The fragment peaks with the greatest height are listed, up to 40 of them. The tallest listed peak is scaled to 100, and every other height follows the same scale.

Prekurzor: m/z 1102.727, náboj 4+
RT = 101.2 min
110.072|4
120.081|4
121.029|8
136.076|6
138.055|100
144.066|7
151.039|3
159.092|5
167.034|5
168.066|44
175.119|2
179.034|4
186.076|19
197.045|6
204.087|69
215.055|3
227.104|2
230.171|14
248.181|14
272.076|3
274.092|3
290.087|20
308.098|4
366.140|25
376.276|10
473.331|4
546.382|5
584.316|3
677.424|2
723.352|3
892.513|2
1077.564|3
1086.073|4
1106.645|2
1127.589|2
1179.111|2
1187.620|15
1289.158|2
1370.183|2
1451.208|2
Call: (+229.16)-SNYELN(+2236.76)DTLSQMGIK(+229.16) (90%)
Modifications: a TMT 6/10/11-plex tag on the N-terminus, an N-glycan of composition HexNAc4Hex5NeuGc2 on N6 and a TMT 6/10/11-plex tag on K15
Formula: C172[13C]8H293N27[15N]2O94S
Monoisotopic mass: 4406.8968 Da
Fragment assignments:
| m/z | ion |
|---|---|
| 136.076 | Y immonium |
| 138.055 | HexNAc fragment oxonium |
| 144.066 | HexNAc fragment oxonium |
| 168.066 | HexNAc-2H2O oxonium |
| 186.076 | HexNAc-H2O oxonium |
| 204.087 | HexNAc oxonium |
| 230.171 | tag ion |
| 290.087 | NeuGc-H2O oxonium |
| 308.098 | NeuGc oxonium |
| 366.140 | HexHexNAc oxonium |
| 376.276 | y1 |
| 546.382 | y3 |
| 677.424 | y4 |
| 723.352 | b4 |
| 892.513 | y6 |
| 1086.073 | Y0++ |
| 1106.645 | y8 |
| 1187.620 | Y1++ |
| 1289.158 | Y2++ |
| 1370.183 | Y3++ |
| 1451.208 | Y4++ |

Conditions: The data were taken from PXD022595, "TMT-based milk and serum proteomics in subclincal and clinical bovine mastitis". Source species: Bos taurus. Naturally occurring bovine mastitis was studied by quantifying milk and serum proteome changes in healthy cows, cows with subclinical mastitis and cows with clinical mastitis. Samples from individual cows were TMT sixplex labelled together with a pooled internal standard and analysed by shotgun LC-MS/MS; these runs are the serum sets. Sample details: material: serum. The peptides result from digestion with trypsin. The measurements were made on Q Exactive.